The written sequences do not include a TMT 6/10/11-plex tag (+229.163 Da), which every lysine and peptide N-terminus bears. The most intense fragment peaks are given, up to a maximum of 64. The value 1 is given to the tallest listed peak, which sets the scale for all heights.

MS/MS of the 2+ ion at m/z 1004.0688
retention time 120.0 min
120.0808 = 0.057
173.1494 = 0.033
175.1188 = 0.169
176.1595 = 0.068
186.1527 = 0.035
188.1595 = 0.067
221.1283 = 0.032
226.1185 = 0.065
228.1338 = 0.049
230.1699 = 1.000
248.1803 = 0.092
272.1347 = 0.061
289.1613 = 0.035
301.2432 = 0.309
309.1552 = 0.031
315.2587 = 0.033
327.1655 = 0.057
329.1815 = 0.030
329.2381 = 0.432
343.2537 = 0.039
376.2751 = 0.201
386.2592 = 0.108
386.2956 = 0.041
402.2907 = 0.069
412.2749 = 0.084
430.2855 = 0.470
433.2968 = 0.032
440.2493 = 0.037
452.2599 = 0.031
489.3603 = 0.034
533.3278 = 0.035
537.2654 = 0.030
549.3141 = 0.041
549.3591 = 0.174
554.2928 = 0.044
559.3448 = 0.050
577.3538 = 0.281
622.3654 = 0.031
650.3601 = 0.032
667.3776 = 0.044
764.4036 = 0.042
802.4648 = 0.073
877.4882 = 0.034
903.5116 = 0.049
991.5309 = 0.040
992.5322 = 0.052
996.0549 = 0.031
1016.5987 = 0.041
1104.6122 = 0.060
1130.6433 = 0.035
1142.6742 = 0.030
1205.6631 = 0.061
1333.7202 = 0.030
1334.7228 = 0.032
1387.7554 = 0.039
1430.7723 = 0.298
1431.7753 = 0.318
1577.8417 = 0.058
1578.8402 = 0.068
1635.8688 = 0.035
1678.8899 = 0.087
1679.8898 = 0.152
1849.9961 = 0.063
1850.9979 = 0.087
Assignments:
m/z 175.1188: y1
m/z 289.1613: y2
m/z 549.3141: y4
m/z 650.3601: y5
m/z 764.4036: y6
m/z 877.4882: y7
m/z 991.5309: y8
m/z 1104.6122: y9
m/z 1205.6631: y10
m/z 1333.7202: y11
m/z 1430.7723: y12
m/z 1577.8417: y13
m/z 1678.8899: y14
m/z 329.2381: b1
m/z 430.2855: b2
m/z 577.3538: b3
m/z 802.4648: b5
m/z 903.5116: b6
m/z 1016.5987: b7
m/z 1130.6433: b8
m/z 272.1347: y2-NH3
m/z 412.2749: b2-H2O
m/z 559.3448: b3-H2O
m/z 301.2432: a1
m/z 402.2907: a2
m/z 549.3591: a3
m/z 226.1185: internal-PQ
m/z 228.1338: internal-LN
m/z 309.1552: internal-PQT-H2O
m/z 327.1655: internal-PQT
m/z 329.1815: internal-TLN
m/z 440.2493: internal-PQTL
m/z 554.2928: internal-PQTLN
m/z 667.3776: internal-PQTLNL
m/z 120.0808: F immonium
m/z 230.1699: intact tag
m/z 1334.7228: y11 13C
m/z 1431.7753: y12 13C
m/z 1578.8402: y13 13C
m/z 1679.8898: y14 13C
Ranking: {"VTFPQTLNLNTFINR": "99%"}
Mods: only the fixed ones | Precursor error: +3.9 ppm | Explained intensity: 80% | Source protein: Ubiquitin carboxyl-terminal hydrolase 47 (Usp47, Q24574) | Position in protein: 615-629 | Organism: Drosophila melanogaster

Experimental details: This sample is of Drosophila melanogaster origin. The sample: run type: fraction series; strain: w1118; material: thorax (skeletal muscle), male; mixed conditions: age 1 week and 8 weeks; fraction: 14. Proteins were subjected to digestion with trypsin. Acquired on Orbitrap Fusion with HCD.